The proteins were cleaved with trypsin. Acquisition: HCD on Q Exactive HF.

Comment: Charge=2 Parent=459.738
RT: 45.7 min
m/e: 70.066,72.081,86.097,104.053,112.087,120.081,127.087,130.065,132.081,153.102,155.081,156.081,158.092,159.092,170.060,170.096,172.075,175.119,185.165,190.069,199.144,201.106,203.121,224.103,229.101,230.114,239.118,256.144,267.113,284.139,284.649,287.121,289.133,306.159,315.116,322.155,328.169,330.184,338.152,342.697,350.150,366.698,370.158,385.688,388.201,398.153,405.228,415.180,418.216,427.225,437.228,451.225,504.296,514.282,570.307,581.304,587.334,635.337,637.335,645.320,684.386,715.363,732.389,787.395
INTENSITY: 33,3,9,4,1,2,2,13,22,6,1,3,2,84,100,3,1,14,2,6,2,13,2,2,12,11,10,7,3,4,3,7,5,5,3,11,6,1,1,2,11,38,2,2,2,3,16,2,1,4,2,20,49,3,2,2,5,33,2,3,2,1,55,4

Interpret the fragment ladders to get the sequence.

The precursor appears at m/z 459.738 with charge 2+; its neutral mass is 917.461 Da.

y fragments, read from the C-terminus, starting with one water and one proton (19.018):
y1 175.119: +156.101 = R
y2 306.159: +131.040 = M
y3 405.228: +99.069 = V
y4 504.296: +99.068 = V
y5 635.337: +131.041 = M
y6 732.389: +97.052 = P
Gap from the last y ion to MH+: 186.08 = W

The b series is read from the N-terminus and starts from a proton (1.007):
b2 284.139: +283.132 = a gap that may be P + W (this step gives no order)
b3 415.180: +131.041 = M

The match is the peptide WPMVVMR. Its calculated mass is 917.462 Da.

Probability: 0.99
Explained peaks: 70.07 P immonium | 72.08 V immonium | 104.05 M immonium | 112.09 R-NH3 immonium | 158.09 y(1)-NH3 | 159.09 W immonium | 175.12 y(1) | 199.14 int. VV | 201.11 int. PM-CO | 229.10 int. PM | 256.14 a(2) | 284.14 b(2) | 289.13 y(2)-NH3 | 306.16 y(2) | 328.17 int. PMV | 330.18 int. MVV | 366.70 y(6) 2+ | 388.20 y(3)-NH3 | 405.23 y(3) | 415.18 b(3) | 451.23 precursor-NH3 2+ | 504.30 y(4) | 635.34 y(5) | 715.36 y(6)-NH3 | 732.39 y(6)